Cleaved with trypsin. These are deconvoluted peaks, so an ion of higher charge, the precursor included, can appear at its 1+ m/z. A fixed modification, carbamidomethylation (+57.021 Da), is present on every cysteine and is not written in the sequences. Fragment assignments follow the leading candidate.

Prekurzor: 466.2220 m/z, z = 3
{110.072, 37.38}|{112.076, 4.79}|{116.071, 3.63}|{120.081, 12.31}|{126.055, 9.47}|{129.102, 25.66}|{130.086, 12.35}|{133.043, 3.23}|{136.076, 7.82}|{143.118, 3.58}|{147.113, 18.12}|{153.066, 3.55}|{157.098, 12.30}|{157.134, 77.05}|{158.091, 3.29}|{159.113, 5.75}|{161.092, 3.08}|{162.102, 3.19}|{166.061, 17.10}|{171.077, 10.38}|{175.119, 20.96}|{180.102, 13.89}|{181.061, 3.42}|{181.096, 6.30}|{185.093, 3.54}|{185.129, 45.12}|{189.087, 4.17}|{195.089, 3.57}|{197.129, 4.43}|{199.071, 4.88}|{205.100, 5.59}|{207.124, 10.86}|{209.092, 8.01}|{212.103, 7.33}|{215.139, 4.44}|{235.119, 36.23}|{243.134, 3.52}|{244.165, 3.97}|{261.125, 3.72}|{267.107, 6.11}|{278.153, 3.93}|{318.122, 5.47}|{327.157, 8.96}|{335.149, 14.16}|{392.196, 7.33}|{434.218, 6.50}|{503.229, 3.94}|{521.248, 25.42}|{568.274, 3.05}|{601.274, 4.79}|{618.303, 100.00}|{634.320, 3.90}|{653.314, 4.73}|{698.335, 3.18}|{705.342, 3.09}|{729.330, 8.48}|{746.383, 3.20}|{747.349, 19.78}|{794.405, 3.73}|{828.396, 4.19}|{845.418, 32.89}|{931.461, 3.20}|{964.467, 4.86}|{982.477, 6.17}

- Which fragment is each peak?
  110.072: Imm-H, 129.102: y1-H2O, 130.086: y1-NH3, 147.113: y1, 189.087: a2, 199.071: b2-H2O, 261.125: y4²⁺, 278.153: y2, 392.196: y3, 503.229: y4-H2O, 568.274: int PNIEN, 634.320: y5, 828.396: y7-NH3, 845.418: y7, 964.467: y8-H2O, 982.477: y8

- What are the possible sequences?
  ESTPHPNIENMK - 0.99